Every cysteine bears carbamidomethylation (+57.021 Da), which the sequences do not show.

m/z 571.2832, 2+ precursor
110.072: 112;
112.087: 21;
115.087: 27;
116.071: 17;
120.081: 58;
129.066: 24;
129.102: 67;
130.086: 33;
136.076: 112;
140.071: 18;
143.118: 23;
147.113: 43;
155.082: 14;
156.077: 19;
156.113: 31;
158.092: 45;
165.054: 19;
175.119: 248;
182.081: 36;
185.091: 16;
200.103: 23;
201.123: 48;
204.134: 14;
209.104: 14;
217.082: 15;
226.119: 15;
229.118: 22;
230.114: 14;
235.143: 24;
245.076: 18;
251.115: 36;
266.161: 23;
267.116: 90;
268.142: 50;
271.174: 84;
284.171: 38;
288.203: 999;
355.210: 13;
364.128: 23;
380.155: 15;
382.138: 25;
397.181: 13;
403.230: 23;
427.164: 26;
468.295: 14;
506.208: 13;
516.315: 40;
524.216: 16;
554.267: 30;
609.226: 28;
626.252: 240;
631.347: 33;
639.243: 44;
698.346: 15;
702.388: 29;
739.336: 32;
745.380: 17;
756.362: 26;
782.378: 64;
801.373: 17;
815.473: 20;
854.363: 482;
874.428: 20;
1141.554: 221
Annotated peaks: 112.087 is imm R-NH3, 158.092 is y1-NH3, 175.119 is y1, 201.123 is DI-CO internal, 229.118 is DI internal, 251.115 is b2-NH3, 268.142 is b2, 271.174 is y2-NH3, 288.203 is y2, 380.155 is b3-NH3, 397.181 is b3, 403.230 is y3, 516.315 is y4, 609.226 is b5-NH3, 626.252 is b5, 631.347 is y5, 739.336 is b6, 745.380 is y6, 854.363 is b7, 874.428 is y7, 1141.554 is parent
Candidate sequences:
1. (pyro)-QRENDIDIR | 99%
Calculated monoisotopic mass: 1140.5523 Da
Mass error: -0.4 ppm
Explained intensity: 67%
Bonds covered: 7 of 8
Source protein: Protein HGH1 homolog (LOC118280976, A0A9R0DJQ3)
Location: 264-272
Neutral mass: 1140.552 Da
Order not shown by the fragments: Q1-R2

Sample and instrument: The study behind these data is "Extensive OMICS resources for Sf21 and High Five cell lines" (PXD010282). Organisms in this study: Spodoptera frugiperda and Trichoplusia ni. Sample conditions: strain: Sf21; material: cells; extract: tryptic peptides, high pH reversed-phase prefractionated; method: MaxQuant Andromeda peak list, HCD FTMS. The peptides result from digestion with trypsin. These are deconvoluted peaks, so an ion of higher charge, the precursor included, can appear at its 1+ m/z.